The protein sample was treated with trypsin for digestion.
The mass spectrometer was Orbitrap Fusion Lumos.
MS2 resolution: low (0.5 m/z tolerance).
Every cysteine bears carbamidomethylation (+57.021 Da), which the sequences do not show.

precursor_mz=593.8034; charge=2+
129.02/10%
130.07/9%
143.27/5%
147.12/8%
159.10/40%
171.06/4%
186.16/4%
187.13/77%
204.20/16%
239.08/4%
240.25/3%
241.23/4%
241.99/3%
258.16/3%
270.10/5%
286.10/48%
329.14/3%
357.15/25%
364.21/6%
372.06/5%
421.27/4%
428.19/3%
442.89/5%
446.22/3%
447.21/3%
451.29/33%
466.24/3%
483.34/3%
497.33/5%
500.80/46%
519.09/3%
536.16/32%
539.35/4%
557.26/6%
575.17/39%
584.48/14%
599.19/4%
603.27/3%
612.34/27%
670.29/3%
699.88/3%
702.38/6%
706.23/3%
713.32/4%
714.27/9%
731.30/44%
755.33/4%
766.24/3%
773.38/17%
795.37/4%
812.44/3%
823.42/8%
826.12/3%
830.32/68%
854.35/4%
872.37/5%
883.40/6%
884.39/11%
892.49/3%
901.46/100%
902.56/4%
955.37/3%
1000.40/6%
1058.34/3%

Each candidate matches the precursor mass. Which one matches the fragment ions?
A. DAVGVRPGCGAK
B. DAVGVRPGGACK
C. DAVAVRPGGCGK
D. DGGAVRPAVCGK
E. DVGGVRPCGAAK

DAVAVRPGGCGK (C).

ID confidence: very high
Marked peaks: 147.12: y1 | 204.20: y2 | 364.21: y3 | 421.27: y4 | 575.17: y6 | 731.30: y7 | 830.32: y8 | 901.46: y9 | 451.29: y9^2 | 500.80: y10^2 | 536.16: y11^2 | 187.13: b2 | 286.10: b3 | 357.15: b4 | 612.34: b6 | 823.42: b9 | 129.02: y1-18 | 186.16: y2-18 | 557.26: y6-18 | 713.32: y7-18 | 714.27: y7-17 | 812.44: y8-18 | 883.40: y9-18 | 884.39: y9-17 | 159.10: a2 | 258.16: a3 | 329.14: a4 | 428.19: a5 | 902.56: y9 iso1